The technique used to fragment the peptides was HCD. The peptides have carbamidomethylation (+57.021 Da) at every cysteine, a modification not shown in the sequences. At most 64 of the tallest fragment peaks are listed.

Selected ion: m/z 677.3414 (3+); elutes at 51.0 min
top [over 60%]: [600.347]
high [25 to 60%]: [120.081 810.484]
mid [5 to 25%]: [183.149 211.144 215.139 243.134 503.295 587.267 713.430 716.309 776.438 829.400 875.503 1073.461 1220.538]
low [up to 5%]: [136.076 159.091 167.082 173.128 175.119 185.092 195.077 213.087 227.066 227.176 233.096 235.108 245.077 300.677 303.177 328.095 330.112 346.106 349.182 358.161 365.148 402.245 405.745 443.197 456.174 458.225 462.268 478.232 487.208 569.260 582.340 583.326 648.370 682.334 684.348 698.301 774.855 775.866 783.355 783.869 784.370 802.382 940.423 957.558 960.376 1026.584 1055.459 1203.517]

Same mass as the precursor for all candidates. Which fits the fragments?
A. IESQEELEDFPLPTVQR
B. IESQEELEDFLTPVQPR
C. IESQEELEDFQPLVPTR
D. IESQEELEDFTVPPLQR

A. Matched fragment ions of the b and y series: 17 for A, 11 for B, 11 for C and 12 for D.

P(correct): 99%
Annotated peaks: F immonium at 120.081; y1 at 175.119; int. PL-CO at 183.149; int. PL at 211.144; a2 at 215.139; int. ED-H2O at 227.066; b2 at 243.134; int. ED at 245.077; y5++ at 300.677; y2 at 303.177; int. LED at 358.161; y3 at 402.245; y7++ at 405.745; b4 at 458.225; y4 at 503.295; b5-H2O at 569.260; y5-H2O at 582.340; y5-NH3 at 583.326; b5 at 587.267; y5 at 600.347; b6-H2O at 698.301; y6 at 713.430; b6 at 716.309; y7 at 810.484; b7 at 829.400; b8-H2O at 940.423; y8 at 957.558; b9-H2O at 1055.459; b9 at 1073.461; b10-NH3 at 1203.517; b10 at 1220.538